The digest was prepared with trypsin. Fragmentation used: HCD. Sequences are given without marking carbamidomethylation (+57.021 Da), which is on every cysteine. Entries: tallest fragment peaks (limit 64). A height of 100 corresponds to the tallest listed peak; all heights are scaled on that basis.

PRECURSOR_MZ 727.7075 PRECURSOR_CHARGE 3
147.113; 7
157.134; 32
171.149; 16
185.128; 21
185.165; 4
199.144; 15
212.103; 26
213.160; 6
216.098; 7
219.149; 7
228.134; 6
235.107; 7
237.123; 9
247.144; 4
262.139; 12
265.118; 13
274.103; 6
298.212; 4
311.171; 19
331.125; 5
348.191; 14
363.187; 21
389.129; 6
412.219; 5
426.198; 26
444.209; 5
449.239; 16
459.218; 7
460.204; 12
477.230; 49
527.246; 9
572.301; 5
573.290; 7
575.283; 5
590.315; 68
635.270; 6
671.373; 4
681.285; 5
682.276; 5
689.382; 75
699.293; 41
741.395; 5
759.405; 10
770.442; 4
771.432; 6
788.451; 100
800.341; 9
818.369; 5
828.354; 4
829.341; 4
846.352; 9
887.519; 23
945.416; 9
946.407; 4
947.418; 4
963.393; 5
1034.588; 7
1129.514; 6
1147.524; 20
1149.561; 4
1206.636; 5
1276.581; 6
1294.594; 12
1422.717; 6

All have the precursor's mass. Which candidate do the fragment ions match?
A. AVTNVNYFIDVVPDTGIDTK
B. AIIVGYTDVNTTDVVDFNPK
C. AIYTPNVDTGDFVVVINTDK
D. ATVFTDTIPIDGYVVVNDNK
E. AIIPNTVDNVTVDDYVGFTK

Chosen: C (AIYTPNVDTGDFVVVINTDK). Match counts for b and y ions: 2 for A, 3 for B, 17 for C, 1 for D and 3 for E.

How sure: very strong, 99%
Fragment assignments:
mz,ion
788.451,y7
689.382,y6
590.315,y5
477.230,y4
157.134,a2
212.103,PN internal
426.198,PNVD internal
887.519,y8
185.128,b2
363.187,y3
1147.524,b11
311.171,PNV internal
449.239,b4
171.149,VV-CO internal
199.144,VV internal
348.191,b3
265.118,YT internal
262.139,y2
1294.594,b12
460.204,y4-NH3
759.405,b7
237.123,YT-CO internal
527.246,PNVDT internal
216.098,NT internal
573.290,y5-NH3
219.149,FV-CO internal
147.113,y1
459.218,y4-H2O
1034.588,y9
274.103,DTG internal
228.134,IN internal
1129.514,b11-H2O
1276.581,b12-H2O
1422.717,y13
213.160,VI internal
389.129,DTGD internal
1206.636,y11
572.301,y5-H2O
331.125,NTD internal
444.209,INTD internal
741.395,b7-H2O
412.219,TPNV internal
185.165,VI-CO internal
247.144,FV internal
770.442,y7-H2O
671.373,y6-H2O
298.212,VVV internal